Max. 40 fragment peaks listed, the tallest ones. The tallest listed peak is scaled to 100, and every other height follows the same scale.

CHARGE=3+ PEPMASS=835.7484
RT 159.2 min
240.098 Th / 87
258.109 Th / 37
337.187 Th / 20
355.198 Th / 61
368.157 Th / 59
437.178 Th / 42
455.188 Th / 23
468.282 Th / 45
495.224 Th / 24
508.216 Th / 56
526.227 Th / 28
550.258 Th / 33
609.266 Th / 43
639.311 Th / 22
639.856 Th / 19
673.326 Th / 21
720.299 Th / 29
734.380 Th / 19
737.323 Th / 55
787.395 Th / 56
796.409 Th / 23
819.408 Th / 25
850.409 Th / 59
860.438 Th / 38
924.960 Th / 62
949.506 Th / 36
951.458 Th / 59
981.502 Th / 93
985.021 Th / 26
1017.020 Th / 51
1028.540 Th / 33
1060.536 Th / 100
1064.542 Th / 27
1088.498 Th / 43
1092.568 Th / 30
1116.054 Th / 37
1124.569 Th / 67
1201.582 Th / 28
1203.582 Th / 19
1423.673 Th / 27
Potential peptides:
* EQQSALEQRIEELTIQNSNM[Oxidation]K: 0.99
Modifications: oxidation on M20 | Chemical formula: C102H173N31O40S | Monoisotopic mass: 2504.2177 Da | Cleavages seen: 13 of 20 | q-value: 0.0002 | Order not shown by the fragments: E1-Q2, R9-E12, S18-K21
Marked peaks: 240.098 = b2-18, 258.109 = b2, 368.157 = b3-18, 455.188 = b4-18, 495.224 = y4, 526.227 = b5-18, 609.266 = y5, 639.311 = b6-18, 673.326 = y6-64, 720.299 = y6-17, 737.323 = y6, 796.409 = y13^2, 819.408 = b14-18^2, 850.409 = y7, 860.438 = y14^2, 924.960 = y15^2, 949.506 = y16-64^2, 951.458 = y8, 981.502 = y16^2, 985.021 = y17-64^2, 1017.020 = y17^2, 1028.540 = y18-64^2, 1060.536 = y18^2, 1064.542 = y9, 1092.568 = y19-64^2, 1116.054 = y19-17^2, 1124.569 = y19^2, 1423.673 = b12-18

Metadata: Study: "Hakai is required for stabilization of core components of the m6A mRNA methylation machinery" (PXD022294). The sample originates from Drosophila melanogaster. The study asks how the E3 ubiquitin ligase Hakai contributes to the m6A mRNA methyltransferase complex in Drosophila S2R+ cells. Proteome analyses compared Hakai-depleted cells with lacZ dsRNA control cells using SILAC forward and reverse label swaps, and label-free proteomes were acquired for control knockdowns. Conditions of this sample: strain: S2R+; material: cells; genotype: control knockdown (lacZ dsRNA). Protein cleavage by trypsin. Spectra were acquired by HCD fragmentation; the instrument was Q Exactive Plus.